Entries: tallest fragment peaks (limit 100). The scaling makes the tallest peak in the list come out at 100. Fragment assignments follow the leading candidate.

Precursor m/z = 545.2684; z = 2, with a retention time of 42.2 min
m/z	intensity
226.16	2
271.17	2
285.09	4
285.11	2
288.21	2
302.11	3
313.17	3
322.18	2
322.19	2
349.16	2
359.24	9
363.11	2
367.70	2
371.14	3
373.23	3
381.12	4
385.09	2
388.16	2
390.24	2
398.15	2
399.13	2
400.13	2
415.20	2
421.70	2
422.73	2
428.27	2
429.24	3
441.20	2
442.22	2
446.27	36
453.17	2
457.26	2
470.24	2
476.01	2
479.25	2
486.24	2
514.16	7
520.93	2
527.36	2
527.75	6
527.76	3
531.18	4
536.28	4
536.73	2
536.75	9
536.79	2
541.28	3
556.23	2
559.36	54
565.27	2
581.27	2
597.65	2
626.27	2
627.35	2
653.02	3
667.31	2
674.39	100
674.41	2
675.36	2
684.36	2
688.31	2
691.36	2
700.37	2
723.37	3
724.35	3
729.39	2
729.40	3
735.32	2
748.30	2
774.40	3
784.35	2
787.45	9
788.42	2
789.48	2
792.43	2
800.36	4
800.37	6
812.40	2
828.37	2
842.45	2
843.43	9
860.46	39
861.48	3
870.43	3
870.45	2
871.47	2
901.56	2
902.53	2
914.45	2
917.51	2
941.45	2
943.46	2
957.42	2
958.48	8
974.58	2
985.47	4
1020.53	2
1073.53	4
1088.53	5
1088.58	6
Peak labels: 288.21 [y2] | 359.24 [y3] | 446.27 [y4] | 559.36 [y5] | 674.39 [y6] | 860.46 [y7] | 531.18 [b4] | 271.17 [y2-NH3] | 429.24 [y4-NH3] | 842.45 [y7-H2O] | 843.43 [y7-NH3] | 398.15 [b3-H2O] | 399.13 [b3-NH3] | 514.16 [b4-NH3] | 388.16 [a3] | 536.75 [p-NH3++] | 302.11 [WD internal] | 415.20 [WDL internal]
Proposed peptide: DNWDLSALR
Match probability: 99%
Alternative assignments: nothing close
Monoisotopic mass: 1088.5251 Da
Error: -2.6 ppm
Explained intensity: 58%
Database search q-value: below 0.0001
Stretches of unproven order: D1-N2, L8-R9

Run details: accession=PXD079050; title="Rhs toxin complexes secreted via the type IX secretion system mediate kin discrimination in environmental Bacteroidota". This one is from Chryseobacterium nematophagum. Sample conditions: material: culture supernatant (secreted proteins); time: overnight culture; extract: TCA precipitation. Proteins were subjected to digestion with trypsin. Source instrument: timsTOF HT.